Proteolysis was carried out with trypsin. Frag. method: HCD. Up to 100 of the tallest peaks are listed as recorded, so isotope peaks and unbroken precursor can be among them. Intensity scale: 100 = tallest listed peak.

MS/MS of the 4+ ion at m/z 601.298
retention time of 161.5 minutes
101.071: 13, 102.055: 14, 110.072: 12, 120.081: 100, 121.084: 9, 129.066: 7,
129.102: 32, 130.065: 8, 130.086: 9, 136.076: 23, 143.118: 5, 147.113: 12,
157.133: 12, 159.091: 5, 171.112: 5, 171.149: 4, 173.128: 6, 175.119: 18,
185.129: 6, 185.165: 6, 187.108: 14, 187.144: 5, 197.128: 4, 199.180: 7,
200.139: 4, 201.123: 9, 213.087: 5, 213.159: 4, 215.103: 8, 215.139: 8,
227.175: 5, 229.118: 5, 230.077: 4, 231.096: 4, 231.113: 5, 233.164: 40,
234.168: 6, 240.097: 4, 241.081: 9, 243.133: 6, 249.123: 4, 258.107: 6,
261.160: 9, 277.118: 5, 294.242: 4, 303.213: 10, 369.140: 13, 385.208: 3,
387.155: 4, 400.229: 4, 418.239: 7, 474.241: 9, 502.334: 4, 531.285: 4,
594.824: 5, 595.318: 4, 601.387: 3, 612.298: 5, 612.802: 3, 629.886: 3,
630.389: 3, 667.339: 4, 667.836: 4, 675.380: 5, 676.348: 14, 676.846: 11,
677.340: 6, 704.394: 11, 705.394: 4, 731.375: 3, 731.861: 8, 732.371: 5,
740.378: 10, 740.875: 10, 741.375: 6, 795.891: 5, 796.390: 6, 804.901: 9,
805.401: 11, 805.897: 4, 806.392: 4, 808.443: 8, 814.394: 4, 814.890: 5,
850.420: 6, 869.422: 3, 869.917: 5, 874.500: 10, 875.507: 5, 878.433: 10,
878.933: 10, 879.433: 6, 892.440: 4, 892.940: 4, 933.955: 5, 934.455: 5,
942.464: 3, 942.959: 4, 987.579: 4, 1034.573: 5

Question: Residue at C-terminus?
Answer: Lysine, K.

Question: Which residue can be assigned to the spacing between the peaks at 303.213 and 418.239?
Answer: A difference of 115.026 is observed; it matches asparagine (N) with deamidation, residue mass 115.027.

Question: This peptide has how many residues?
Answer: Its length is 19 residues.

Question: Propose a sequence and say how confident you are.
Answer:
#1 FIEEQFEQYLRDESGLN(+0.98)RK (99%)

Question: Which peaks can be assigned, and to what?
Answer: 101.071 Imm-Q, 102.055 Imm-E, 120.081 Imm-F, 121.084 Imm-F M+1, 129.102 y1-H2O+, 130.086 y1-NH3+, 136.076 Imm-Y, 143.118 int GL-CO, 147.113 y1+, 171.112 int GL, 201.123 int LN(+0.98)-CO, 215.139 int IE-CO, 229.118 int LN(+0.98), 233.164 a2+, 234.168 a2+ M+1, 240.097 int EQ-H2O, 243.133 int IE, 249.123 int FE-CO, 258.107 int EQ, 261.160 b2+, 277.118 int FE, 303.213 y2+, 400.229 y3-H2O+, 418.239 y3+, 594.824 y10++, 667.339 y11-H2O++, 667.836 y11-H2O++ M+1, 675.380 y6+, 676.348 y11++, 676.846 y11++ M+1, 731.375 y12-H2O++, 731.861 y12-NH3++, 740.378 y12++, 740.875 y12++ M+1, 741.375 y12++ M+2, 795.891 y13-H2O++, 796.390 y13-NH3++, 804.901 y13++, 805.401 y13++ M+1, 805.897 y13++ M+2, 806.392 y13++ M+3, 869.422 y14-H2O++, 869.917 y14-NH3++, 878.433 y14++, 878.933 y14++ M+1, 879.433 y14++ M+2, 933.955 y15-NH3++, 934.455 y15-NH3++ M+1, 942.464 y15++, 942.959 y15++ M+1